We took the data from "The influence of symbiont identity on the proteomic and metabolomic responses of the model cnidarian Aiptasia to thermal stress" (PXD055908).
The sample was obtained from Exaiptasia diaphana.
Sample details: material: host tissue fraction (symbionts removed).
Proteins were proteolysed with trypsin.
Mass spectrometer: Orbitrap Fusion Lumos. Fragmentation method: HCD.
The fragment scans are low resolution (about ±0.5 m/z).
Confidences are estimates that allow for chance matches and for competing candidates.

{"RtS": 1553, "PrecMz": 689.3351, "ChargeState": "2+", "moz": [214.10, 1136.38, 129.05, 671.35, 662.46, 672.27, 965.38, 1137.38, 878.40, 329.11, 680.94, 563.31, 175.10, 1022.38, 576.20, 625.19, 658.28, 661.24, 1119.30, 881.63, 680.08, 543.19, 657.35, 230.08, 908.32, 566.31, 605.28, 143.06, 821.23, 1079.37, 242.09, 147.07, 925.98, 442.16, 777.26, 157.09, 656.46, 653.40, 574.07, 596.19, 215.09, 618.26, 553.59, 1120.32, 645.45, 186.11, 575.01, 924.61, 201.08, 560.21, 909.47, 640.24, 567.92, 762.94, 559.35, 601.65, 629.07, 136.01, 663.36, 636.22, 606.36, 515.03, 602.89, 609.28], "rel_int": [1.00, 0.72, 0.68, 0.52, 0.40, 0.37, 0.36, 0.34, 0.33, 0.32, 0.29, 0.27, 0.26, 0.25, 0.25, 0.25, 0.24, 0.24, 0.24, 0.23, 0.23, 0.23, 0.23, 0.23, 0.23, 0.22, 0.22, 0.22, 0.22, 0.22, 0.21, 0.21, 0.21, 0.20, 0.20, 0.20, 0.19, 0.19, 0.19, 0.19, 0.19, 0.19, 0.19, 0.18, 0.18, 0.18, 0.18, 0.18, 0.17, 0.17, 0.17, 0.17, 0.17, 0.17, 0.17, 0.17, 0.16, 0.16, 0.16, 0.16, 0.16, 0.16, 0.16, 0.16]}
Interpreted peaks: 214.10 -> a2, 1136.38 -> y10, 129.05 -> b1, 1137.38 -> y10 isotope, 175.10 -> y1, 1022.38 -> y9, 658.28 -> b6, 908.32 -> y8, 605.28 -> y5, 821.23 -> y7, 242.09 -> b2, 442.16 -> a4, 157.09 -> y1-H2O, 909.47 -> y8 isotope, 640.24 -> b6-H2O
Peptide: [+57.0215]-ALNNSTDVETTR
Est. probability: 0.50
Next best: ALNNSTDVE[+57.0215]TTR - 0.30
Neutral mass: 1376.656 Da